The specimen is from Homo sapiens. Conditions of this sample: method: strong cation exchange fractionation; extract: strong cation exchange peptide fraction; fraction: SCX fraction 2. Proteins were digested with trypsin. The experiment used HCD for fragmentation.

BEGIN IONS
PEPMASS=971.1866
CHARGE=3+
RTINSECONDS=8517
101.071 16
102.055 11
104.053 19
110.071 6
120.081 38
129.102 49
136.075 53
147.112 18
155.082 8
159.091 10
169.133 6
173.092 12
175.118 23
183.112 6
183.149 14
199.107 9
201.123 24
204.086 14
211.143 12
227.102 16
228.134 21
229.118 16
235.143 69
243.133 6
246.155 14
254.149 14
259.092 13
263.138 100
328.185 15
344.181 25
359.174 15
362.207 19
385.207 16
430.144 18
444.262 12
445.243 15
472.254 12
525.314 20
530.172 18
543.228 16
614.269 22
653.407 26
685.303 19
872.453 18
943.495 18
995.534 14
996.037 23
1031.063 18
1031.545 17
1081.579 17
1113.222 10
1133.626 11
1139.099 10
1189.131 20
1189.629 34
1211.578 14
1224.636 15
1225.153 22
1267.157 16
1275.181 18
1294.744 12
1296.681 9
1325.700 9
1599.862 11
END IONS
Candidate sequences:
1. YVVTATNTAGSFVAYATVNVLDKPGPVR as its M+1 isotope [high, 90%]
Calculated mass: 2909.5287 Da
Intensity explained: 47%
Bonds covered: 12 of 27
Protein match: Titin (TTN, Q8WZ42)
Position in protein: 19201-19228
Taxon: Homo sapiens
Order not fixed by the main ion series: Y1-V2, T6-N7, G10-V13, A14-A16, T17-D22, P24-V27
Peak labels: immonium F (120.08), immonium Y (136.08), y1 (175.12), a2 (235.14), int(GPV) (254.15), b2 (263.14), int(VLD) (328.19), b3 (362.21), b4-H2O (445.24), y5 (525.31), y6 (653.41), y19++ (995.53), y19++ 13C (996.04), y20++ (1031.06), y21++ (1081.58), y23++ (1189.13), y23++ 13C (1189.63), y24++ (1224.64), y25++ (1275.18), y12 (1294.74), y15 (1599.86)